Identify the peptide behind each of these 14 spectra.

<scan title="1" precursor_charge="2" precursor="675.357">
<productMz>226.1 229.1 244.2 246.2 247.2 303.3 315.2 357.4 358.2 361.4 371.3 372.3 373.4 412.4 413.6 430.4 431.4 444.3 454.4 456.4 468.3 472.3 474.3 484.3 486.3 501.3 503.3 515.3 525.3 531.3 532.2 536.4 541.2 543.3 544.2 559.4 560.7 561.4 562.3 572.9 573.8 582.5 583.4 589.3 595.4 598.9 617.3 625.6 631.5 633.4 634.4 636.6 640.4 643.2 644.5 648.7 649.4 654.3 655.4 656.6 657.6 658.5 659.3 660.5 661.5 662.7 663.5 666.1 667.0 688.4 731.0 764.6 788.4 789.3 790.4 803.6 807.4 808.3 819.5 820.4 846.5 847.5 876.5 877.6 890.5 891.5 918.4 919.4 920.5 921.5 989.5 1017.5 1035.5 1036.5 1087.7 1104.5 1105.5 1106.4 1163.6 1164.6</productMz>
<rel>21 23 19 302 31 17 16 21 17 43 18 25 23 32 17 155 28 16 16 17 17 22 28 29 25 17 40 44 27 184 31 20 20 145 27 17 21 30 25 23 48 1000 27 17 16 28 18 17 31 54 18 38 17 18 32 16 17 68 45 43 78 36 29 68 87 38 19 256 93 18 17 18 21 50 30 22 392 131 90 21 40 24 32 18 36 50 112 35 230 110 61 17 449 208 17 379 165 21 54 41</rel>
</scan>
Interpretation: SVKDIEFGIDAR (99%)
Bond coverage: 8 of 11
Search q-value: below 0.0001
Annotated peaks:
229.1 y2-NH3
246.2 y2
430.4 b4
431.4 b4 M+1
474.3 y4
515.3 a5
525.3 b5-H2O
531.3 y5
532.2 y5 M+1
543.3 b5
544.2 b5 M+1
582.5 y10++
654.3 b6-H2O
666.1 p-H2O++
789.3 y7-H2O
807.4 y7
808.3 y7 M+1
819.5 b7
820.4 b7 M+1
876.5 b8
877.6 b8 M+1
920.5 y8
921.5 y8 M+1
989.5 b9
1035.5 y9
1036.5 y9 M+1
1104.5 b10
1105.5 b10 M+1
1163.6 y10
1164.6 y10 M+1

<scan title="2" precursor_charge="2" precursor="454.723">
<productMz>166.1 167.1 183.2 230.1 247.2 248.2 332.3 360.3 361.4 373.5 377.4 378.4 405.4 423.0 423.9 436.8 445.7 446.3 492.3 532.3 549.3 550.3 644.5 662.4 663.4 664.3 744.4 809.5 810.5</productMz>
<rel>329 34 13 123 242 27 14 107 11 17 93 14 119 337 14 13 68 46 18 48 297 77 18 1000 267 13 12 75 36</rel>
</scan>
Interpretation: VM(+15.99)IGDTEK (99%)
Bond coverage: 4 of 7
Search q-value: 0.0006
Annotated peaks:
247.2 b2
332.3 a3
360.3 b3
361.4 b3 M+1
377.4 y3
378.4 y3 M+1
405.4 y7++
445.7 p-H2O++
549.3 y5
550.3 y5 M+1
662.4 y6
663.4 y6 M+1
744.4 b7-H2O
809.5 y7
810.5 y7 M+1

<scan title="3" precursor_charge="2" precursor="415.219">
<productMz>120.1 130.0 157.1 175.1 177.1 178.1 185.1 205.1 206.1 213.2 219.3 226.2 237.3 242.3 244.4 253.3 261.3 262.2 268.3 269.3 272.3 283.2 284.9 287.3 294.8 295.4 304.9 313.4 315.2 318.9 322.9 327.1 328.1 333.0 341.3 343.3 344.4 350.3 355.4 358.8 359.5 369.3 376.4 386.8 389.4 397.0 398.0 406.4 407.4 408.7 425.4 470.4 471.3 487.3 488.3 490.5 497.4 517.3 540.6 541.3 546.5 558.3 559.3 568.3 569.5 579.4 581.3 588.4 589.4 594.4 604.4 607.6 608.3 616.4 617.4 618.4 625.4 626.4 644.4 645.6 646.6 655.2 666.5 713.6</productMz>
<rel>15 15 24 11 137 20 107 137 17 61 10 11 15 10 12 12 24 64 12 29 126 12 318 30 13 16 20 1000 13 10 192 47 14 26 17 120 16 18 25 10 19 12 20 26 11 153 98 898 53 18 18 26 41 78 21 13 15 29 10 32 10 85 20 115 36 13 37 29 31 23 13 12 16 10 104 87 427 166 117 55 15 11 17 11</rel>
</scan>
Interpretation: GFGPQAPR (99%)
Bond coverage: 6 of 7
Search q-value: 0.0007
Annotated peaks:
157.1 y1-H2O
177.1 a2
205.1 b2
262.2 b3
272.3 y2
284.9 y5++
313.4 y6++
343.3 y3
386.8 y7++
406.4 p-H2O++
471.3 y4
487.3 b5
488.3 b5 M+1
541.3 b6-NH3
558.3 b6
559.3 b6 M+1
568.3 y5
569.5 y5 M+1
625.4 y6
626.4 y6 M+1

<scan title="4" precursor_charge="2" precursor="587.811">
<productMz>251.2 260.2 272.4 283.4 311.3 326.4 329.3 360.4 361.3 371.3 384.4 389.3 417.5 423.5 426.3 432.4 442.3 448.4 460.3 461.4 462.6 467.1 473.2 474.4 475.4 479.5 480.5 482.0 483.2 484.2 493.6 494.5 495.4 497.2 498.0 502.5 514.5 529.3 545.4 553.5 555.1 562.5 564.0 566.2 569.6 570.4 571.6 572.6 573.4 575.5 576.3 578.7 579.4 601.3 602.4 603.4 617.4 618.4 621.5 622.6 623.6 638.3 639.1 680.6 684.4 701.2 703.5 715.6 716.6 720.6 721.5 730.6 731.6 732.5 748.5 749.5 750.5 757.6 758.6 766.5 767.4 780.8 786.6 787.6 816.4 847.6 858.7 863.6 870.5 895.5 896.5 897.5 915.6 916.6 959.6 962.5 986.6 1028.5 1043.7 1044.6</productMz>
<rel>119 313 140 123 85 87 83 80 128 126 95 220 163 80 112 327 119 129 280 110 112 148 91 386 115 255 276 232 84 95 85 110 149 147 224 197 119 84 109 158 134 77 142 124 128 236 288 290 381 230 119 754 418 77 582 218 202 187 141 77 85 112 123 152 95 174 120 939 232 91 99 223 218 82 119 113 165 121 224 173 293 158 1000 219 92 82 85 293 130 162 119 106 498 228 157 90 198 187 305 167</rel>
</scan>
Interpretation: MGAEAIQDVLK (99%)
Bond coverage: 9 of 10
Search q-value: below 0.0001
Annotated peaks:
260.2 b3 or y2
361.3 a4
371.3 b4-H2O
389.3 b4
442.3 b5-H2O
460.3 b5
461.4 b5 M+1
474.4 y4
475.4 y4 M+1
573.4 b6
578.7 p-H2O++
602.4 y5
603.4 y5 M+1
684.4 b7-NH3
715.6 y6
716.6 y6 M+1
786.6 y7
787.6 y7 M+1
816.4 b8
915.6 y8
916.6 y8 M+1
986.6 y9
1028.5 b10
1043.7 y10
1044.6 y10 M+1

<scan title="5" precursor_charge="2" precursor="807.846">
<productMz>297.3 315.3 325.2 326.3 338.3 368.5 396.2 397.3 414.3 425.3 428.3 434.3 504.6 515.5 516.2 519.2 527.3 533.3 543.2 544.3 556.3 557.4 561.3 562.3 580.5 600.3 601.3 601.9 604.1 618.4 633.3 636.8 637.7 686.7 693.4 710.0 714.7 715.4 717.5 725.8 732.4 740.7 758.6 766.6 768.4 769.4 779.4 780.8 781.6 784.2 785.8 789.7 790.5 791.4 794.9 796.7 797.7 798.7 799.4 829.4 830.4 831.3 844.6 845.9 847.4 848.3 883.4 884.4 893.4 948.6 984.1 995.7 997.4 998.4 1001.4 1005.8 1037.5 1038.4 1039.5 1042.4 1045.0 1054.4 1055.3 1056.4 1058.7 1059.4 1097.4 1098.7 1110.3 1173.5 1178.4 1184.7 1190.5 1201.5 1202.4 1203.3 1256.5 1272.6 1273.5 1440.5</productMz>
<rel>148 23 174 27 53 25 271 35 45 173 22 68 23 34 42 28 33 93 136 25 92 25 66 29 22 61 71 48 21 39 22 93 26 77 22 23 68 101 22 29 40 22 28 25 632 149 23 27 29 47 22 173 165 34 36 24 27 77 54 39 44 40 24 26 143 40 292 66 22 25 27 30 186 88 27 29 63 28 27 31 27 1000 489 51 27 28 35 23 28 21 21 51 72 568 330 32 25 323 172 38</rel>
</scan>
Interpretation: EGGVAFGNDPDMSYR (99%)
Bond coverage: 10 of 14
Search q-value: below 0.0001
Annotated peaks:
315.3 a4
325.2 b4-H2O
338.3 y2
396.2 b5-H2O
397.3 b5-H2O M+1
414.3 b5
425.3 y3
533.3 a6
543.2 b6-H2O
544.3 b6-H2O M+1
556.3 y4
557.4 y4 M+1
561.3 b6
562.3 b6 M+1
600.3 b7-H2O
618.4 b7
636.8 y11++
732.4 b8
768.4 y6
769.4 y6 M+1
829.4 b9-H2O
830.4 b9-NH3
847.4 b9
848.3 b9 M+1
883.4 y7
884.4 y7 M+1
997.4 y8
998.4 y8 M+1
1037.5 y9-NH3
1038.4 y9-NH3 M+1
1042.4 b11-NH3
1054.4 y9
1055.3 y9 M+1
1173.5 b12-NH3
1190.5 b12
1201.5 y10
1202.4 y10 M+1
1272.6 y11
1273.5 y11 M+1
1440.5 b14

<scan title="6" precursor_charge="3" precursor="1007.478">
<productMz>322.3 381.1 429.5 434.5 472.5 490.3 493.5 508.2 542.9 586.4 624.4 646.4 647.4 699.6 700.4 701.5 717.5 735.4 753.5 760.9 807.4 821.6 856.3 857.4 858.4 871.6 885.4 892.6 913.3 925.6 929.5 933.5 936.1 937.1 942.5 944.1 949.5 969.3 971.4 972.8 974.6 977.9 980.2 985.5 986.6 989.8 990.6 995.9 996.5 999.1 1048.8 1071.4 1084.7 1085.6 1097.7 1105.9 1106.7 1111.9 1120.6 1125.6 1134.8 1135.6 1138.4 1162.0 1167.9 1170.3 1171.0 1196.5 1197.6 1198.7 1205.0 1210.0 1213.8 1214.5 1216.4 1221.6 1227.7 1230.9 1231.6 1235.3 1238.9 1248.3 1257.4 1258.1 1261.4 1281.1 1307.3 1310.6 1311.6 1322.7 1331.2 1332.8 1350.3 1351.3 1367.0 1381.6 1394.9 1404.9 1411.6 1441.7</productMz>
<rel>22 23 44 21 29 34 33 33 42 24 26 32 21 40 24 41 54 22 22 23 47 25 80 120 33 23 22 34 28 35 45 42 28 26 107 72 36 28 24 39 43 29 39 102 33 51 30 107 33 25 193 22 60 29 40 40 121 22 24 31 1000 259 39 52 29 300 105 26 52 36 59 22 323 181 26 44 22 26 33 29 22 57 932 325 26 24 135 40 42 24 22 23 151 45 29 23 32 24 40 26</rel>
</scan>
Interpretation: SSFSVSSAGDVNGDGLDDLIVGAPHAGFNSK (99%)
Bond coverage: 11 of 30
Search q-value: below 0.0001
Annotated peaks:
322.3 b3
508.2 b5
735.4 b8-H2O
753.5 b8
856.3 y17++ or b18++
857.4 y8
858.4 y8 M+1
985.5 y10
986.6 y10 M+1
1048.8 y21++
1084.7 y11
1085.6 y11 M+1
1134.8 y23++
1138.4 b12
1170.3 y24++
1197.6 y12
1198.7 y12 M+1
1213.8 y25++
1257.4 y26++
1350.3 y28++

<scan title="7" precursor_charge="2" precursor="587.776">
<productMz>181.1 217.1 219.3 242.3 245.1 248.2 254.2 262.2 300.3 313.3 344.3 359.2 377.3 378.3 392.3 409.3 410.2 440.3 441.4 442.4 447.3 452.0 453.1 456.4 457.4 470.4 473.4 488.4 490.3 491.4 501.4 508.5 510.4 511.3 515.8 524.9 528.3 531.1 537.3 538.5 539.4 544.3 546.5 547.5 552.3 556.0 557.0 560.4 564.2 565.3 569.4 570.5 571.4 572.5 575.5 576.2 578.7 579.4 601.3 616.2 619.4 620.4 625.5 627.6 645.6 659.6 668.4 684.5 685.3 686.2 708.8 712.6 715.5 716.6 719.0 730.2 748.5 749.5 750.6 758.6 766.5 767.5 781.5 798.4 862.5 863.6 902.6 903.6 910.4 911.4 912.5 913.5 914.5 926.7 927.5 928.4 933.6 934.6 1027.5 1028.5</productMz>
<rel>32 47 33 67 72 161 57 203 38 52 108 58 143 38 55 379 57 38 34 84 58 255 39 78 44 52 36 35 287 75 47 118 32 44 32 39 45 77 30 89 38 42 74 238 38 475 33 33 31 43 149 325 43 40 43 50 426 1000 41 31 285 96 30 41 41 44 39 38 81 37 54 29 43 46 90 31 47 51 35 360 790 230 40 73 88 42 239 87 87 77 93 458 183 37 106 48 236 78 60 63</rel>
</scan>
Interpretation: M(+15.99)NFFELETK (99%)
Bond coverage: 8 of 8
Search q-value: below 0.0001
Annotated peaks:
245.1 b2-NH3
248.2 y2
262.2 b2
359.2 y3-H2O
377.3 y3
378.3 y3 M+1
392.3 b3-NH3
409.3 b3
410.2 b3 M+1
490.3 y4
491.4 y4 M+1
578.7 p-H2O++
601.3 y5-H2O
619.4 y5
620.4 y5 M+1
668.4 b5-NH3
685.3 b5
686.2 b5 M+1
748.5 y6-H2O
749.5 y6-NH3
766.5 y6
767.5 y6 M+1
781.5 b6-NH3
798.4 b6
910.4 b7-NH3
913.5 y7
914.5 y7 M+1
927.5 b7
928.4 b7 M+1
1027.5 y8
1028.5 b8

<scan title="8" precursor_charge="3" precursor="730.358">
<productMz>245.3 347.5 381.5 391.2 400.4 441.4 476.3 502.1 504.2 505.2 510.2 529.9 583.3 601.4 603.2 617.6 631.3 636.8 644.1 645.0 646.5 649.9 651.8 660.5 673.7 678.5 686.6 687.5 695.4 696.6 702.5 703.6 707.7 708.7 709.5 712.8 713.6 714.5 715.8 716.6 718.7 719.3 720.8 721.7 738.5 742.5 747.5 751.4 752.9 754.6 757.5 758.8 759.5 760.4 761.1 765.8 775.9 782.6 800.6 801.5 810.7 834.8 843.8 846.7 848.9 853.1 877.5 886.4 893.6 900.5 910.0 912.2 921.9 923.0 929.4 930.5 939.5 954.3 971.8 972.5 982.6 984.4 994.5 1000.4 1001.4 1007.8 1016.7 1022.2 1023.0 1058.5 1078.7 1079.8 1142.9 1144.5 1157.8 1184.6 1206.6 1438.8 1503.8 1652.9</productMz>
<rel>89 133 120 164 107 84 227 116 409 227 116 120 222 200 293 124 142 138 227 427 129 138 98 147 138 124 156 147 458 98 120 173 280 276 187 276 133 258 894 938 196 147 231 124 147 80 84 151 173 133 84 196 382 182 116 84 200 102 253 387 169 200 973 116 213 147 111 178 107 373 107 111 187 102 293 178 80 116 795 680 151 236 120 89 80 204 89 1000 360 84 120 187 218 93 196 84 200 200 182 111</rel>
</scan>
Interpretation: M(+15.99)GWLPSAPQFEENPLEVTK (99%)
Bond coverage: 13 of 18
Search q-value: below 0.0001
Annotated peaks:
391.2 b3
476.3 y4
504.2 b4
529.9 y9++
583.3 b5-H2O
601.4 b5
686.6 y6 or b12-H2O++
695.4 b12++
715.8 y12++
751.4 y13++
759.5 b7
760.4 b7 M+1
800.6 y7
843.8 y15++
921.9 b16++
929.4 y8
930.5 y8 M+1
971.8 b17++
1022.2 b18++
1058.5 y9
1503.8 b13

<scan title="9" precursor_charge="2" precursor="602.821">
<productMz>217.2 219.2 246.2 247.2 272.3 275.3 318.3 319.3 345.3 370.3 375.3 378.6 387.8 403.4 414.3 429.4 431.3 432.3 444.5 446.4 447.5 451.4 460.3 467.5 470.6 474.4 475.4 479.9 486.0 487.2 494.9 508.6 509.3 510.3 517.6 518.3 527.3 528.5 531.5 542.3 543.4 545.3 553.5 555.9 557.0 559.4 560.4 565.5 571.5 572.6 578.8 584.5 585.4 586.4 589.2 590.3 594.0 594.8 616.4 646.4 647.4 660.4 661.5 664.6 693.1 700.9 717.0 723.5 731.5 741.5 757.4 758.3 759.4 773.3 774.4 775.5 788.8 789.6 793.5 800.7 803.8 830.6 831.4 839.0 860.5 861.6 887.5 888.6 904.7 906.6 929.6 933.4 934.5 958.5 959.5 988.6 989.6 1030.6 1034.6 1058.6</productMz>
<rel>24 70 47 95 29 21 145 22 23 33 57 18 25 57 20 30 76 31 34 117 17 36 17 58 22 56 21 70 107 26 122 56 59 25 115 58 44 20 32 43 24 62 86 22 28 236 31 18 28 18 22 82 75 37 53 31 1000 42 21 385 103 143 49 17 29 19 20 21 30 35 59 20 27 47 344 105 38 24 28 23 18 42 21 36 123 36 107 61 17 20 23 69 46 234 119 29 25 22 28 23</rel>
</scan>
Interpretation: VFALQGDVEAR (99%)
Bond coverage: 10 of 10
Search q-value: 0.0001
Annotated peaks:
219.2 a2
246.2 y2
247.2 b2
318.3 b3
375.3 y3
403.4 a4
431.3 b4
432.3 b4 M+1
474.4 y4
475.4 y4 M+1
542.3 b5-NH3
553.5 y10++
559.4 b5
560.4 b5 M+1
594.0 p-H2O++
616.4 b6
646.4 y6
647.4 y6 M+1
731.5 b7
757.4 y7-NH3
758.3 y7-NH3 M+1
774.4 y7
775.5 y7 M+1
830.6 b8
831.4 b8 M+1
887.5 y8
888.6 y8 M+1
958.5 y9
1030.6 b10

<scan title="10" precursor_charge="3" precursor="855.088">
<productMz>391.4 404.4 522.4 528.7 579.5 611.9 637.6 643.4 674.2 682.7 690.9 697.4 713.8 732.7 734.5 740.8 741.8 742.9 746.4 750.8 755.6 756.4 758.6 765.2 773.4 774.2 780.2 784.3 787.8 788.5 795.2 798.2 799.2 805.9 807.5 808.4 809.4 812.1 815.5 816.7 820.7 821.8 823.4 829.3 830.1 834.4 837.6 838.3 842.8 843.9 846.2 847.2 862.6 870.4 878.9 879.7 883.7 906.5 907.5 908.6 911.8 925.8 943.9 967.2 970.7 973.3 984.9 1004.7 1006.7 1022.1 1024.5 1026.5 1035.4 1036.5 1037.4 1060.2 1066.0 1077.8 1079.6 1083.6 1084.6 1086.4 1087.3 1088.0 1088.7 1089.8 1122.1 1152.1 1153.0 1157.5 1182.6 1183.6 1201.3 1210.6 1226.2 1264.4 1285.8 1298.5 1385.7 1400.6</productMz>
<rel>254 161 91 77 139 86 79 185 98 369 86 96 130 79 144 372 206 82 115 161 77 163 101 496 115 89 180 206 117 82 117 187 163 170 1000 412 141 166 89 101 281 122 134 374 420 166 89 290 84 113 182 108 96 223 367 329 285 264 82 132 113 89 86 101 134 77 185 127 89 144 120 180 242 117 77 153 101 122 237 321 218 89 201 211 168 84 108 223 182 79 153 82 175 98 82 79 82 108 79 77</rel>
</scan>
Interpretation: LFSVTGHVQNPSNFEVPMGMPFK (99%)
Bond coverage: 11 of 22
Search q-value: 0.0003
Annotated peaks:
391.4 y3
522.4 y4
579.5 y5
682.7 b13-H2O++
740.8 y13++
765.2 b14++
798.2 y14++
807.5 y7
808.4 y7 M+1
829.3 b15++
878.9 b16++
906.5 y8
907.5 y8 M+1
911.8 y16++
1035.4 y9
1036.5 y9 M+1
1083.6 b10
1084.6 b10 M+1
1087.3 b20++
1152.1 y21++
1182.6 y10
1183.6 y10 M+1

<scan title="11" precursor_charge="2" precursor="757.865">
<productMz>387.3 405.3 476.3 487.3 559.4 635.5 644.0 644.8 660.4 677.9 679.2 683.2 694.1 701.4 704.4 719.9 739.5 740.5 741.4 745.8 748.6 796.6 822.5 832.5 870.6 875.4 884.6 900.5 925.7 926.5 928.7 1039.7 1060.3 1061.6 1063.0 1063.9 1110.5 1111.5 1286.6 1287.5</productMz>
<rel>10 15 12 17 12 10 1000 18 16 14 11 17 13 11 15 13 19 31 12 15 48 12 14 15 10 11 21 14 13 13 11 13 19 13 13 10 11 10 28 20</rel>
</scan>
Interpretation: DIPEDLQDLAEEK (99%)
Bond coverage: 1 of 12
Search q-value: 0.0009
Annotated peaks:
644.0 y11++
1286.6 y11
1287.5 y11 M+1

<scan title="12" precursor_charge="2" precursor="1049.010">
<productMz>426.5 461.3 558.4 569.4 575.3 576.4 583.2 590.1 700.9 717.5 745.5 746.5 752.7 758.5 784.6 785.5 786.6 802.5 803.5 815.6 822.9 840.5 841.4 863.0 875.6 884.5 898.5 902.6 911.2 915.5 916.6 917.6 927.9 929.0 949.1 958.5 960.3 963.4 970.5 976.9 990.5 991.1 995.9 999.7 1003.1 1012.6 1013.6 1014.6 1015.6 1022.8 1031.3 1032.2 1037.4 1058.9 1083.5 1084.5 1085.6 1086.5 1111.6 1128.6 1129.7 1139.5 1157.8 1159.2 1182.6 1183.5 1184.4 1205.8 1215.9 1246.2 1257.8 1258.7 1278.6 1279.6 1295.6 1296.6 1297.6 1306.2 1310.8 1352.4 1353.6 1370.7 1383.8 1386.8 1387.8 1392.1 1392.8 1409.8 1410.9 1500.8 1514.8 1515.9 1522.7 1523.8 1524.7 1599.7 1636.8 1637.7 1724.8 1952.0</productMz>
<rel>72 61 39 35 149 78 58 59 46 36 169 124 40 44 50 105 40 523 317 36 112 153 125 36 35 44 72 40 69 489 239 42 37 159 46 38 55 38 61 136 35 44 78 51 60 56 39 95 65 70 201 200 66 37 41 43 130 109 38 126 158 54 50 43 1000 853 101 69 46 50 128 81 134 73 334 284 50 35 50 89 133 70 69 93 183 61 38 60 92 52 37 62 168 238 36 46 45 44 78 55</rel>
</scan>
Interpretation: (-17.03)-QDNIEQEENVLGGLNSNLK (99%)
Bond coverage: 11 of 18
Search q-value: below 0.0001
Annotated peaks:
461.3 y4
558.4 y5-NH3
575.3 y5
583.2 b5
745.5 y7
785.5 y8-NH3
786.6 y8-NH3 M+1
802.5 y8
803.5 y8 M+1
822.9 y15++
840.5 b7
898.5 y9-NH3
915.5 y9
916.6 y9 M+1
1014.6 y10
1015.6 y10 M+1
1083.5 b9
1111.6 y11-NH3
1128.6 y11
1182.6 b10
1183.5 b10 M+1
1257.8 y12
1258.7 y12 M+1
1278.6 b11-NH3
1279.6 b11-NH3 M+1
1295.6 b11
1296.6 b11 M+1
1386.8 y13
1514.8 y14
1522.7 b14
1636.8 b15
1637.7 b15 M+1

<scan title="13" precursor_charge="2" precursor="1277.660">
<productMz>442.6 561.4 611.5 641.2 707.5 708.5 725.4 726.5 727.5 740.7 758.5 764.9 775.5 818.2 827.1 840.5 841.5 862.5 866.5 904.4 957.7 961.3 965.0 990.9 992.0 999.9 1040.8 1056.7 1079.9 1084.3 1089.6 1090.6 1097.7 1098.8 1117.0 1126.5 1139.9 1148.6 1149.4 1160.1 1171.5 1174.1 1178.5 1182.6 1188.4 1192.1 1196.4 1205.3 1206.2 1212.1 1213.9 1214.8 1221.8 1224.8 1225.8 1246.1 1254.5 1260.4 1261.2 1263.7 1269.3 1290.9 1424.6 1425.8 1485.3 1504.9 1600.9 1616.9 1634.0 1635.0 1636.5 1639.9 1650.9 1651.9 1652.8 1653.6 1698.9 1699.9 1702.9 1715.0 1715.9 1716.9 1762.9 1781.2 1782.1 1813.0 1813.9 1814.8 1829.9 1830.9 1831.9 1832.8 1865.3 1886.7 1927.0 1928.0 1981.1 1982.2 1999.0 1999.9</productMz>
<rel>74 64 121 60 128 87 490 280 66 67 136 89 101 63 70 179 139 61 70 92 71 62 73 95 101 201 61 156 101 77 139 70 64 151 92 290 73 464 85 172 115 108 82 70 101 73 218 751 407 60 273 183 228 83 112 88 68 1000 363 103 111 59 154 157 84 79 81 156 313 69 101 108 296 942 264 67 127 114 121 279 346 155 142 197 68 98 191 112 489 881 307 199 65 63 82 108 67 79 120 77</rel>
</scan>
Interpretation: NSELLAFEPESIRLDDGGLHTLK (99%)
Bond coverage: 10 of 22
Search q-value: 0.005
Annotated peaks:
611.5 y5
707.5 y7-H2O
725.4 y7
726.5 y7 M+1
758.5 b7-NH3
775.5 b7
840.5 y8
904.4 b8
1097.7 b20++
1224.8 y11
1424.6 y13
1425.8 y13 M+1
1650.9 y15
1715.0 b15
1715.9 b15 M+1
1762.9 y16-NH3
1813.0 b16-NH3
1829.9 b16
1886.7 b17
1927.0 y17
1928.0 y17 M+1
1981.1 y18-NH3
1982.2 y18-NH3 M+1

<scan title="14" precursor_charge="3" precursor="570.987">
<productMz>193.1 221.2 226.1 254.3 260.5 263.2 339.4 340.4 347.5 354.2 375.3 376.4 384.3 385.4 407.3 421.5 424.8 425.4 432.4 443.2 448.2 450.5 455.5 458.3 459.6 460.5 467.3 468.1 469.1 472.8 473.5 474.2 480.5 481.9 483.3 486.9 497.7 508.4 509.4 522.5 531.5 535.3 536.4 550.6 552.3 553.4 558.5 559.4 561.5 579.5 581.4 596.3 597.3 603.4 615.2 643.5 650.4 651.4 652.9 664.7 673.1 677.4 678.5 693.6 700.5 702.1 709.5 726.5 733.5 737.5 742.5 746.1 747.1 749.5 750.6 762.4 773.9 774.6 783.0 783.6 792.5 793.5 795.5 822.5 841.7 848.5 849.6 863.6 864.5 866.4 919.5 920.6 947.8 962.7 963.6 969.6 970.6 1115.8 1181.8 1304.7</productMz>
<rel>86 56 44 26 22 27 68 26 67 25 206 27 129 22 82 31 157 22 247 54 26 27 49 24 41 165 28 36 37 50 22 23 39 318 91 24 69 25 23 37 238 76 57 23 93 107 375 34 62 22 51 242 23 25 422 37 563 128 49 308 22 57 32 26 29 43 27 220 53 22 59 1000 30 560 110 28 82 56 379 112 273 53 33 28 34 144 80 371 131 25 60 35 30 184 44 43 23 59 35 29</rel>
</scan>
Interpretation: GYYVLPVAVVDQFLK (99%)
Bond coverage: 12 of 14
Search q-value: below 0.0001
Annotated peaks:
193.1 a2
221.2 b2
375.3 y6++
384.3 b3
385.4 b3 M+1
407.3 y3
424.8 y7++
432.4 b8++
460.5 y8++
481.9 b9++
483.3 b4
531.5 b10++
535.3 y4
558.5 y10++
596.3 b5
597.3 b5 M+1
615.2 y11++
650.4 y5
651.4 y5 M+1
652.9 b12++
664.7 y12++
726.5 b13++
746.1 y13++
749.5 y6
750.6 y6 M+1
783.0 b14++
792.5 b7
793.5 b7 M+1
848.5 y7
849.6 y7 M+1
863.6 b8
864.5 b8 M+1
962.7 b9
963.6 b9 M+1
1115.8 y10
1304.7 b12

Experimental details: The study's record names Bathymodiolus thermophilus and Bathymodiolus azoricus. Experimental condition: material: gill tissue. The peptides come from proteins digested with trypsin. The fragment scans are low resolution (about ±0.5 m/z).